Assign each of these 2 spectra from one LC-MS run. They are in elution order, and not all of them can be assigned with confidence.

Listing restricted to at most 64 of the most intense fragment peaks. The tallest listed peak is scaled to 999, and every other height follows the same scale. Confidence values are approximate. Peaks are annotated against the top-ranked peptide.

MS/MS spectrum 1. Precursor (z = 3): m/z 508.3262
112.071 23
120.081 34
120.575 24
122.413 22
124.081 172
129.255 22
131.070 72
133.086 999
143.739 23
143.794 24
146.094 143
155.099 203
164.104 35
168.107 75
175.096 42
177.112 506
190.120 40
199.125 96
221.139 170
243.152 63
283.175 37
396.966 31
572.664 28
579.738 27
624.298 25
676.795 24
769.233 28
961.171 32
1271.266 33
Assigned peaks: none
Peptide matches: no reliable match

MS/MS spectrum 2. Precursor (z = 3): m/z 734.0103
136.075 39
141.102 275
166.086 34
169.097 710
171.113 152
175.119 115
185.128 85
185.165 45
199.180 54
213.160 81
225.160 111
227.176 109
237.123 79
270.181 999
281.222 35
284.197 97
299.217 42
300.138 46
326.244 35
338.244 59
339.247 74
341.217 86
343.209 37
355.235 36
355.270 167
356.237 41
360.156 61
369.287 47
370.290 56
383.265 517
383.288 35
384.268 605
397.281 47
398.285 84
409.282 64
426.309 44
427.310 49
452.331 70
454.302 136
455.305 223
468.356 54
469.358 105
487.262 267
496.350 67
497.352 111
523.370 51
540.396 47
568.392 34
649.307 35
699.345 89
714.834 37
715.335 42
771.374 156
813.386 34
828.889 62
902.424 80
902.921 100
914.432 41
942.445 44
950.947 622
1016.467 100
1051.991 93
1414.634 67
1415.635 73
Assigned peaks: none
Peptide matches: no confident match

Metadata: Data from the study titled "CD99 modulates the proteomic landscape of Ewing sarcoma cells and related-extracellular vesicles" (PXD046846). Taxon: Homo sapiens. Sample details: strain: TC-71; material: extracellular vesicles from cell culture medium; health: Ewing sarcoma; medium: IMDM with 10% vesicle-depleted fetal bovine serum; time: 24 h conditioning; extract: RIPA lysate, tryptic digest. Peptides were produced with trypsin as the protease. Instrument used: Q Exactive.